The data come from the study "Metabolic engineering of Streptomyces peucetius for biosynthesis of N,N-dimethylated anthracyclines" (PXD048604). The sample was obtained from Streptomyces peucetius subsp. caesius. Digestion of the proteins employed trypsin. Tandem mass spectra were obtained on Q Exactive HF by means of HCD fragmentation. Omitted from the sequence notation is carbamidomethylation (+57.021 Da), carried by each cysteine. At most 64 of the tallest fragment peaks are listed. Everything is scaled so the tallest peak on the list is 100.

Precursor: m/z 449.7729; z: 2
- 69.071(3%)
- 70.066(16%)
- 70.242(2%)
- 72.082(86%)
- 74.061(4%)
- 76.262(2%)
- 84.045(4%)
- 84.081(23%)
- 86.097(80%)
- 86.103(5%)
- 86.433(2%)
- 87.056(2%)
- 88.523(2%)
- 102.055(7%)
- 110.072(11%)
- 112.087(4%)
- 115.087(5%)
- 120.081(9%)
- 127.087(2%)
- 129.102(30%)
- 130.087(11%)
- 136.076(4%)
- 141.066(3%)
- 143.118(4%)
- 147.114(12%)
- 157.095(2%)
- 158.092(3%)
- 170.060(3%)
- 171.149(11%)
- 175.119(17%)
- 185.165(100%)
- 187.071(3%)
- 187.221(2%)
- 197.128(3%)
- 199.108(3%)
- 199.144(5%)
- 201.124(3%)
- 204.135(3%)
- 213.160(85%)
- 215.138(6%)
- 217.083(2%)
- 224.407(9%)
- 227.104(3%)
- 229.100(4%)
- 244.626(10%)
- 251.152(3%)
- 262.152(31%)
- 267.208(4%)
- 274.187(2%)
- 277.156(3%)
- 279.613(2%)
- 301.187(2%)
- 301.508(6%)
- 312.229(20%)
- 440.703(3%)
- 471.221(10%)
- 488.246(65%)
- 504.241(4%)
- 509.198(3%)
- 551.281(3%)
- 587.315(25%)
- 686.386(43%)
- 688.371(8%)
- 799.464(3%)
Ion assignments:
- immonium P, 70.066
- immonium V, 72.082
- immonium E-H2O, 84.045
- immonium L/I, 86.097
- immonium E, 102.055
- immonium R-NH3, 112.087
- y1-NH3, 158.092
- internal-VV-CO, 171.149
- y1, 175.119
- a2, 185.165
- internal-VP, 197.128
- internal-PE-CO, 199.108
- internal-VV, 199.144
- b2, 213.160
- internal-ES, 217.083
- internal-PE, 227.104
- y4(2+), 244.626
- y2, 262.152
- b3, 312.229
- y4-NH3, 471.221
- y4, 488.246
- y5, 587.315
- y6, 686.386
- y7, 799.464
Proposed sequence: VLVVPESR
Est. probability: 99%
Mods: none | Formula: C40H71N11O12 | Theoretical neutral mass: 897.5284 Da | Share of listed intensity explained: 75% | Backbone bonds with an ion: 6 of 7 | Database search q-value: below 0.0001 | Order not shown by the fragments: P5-E6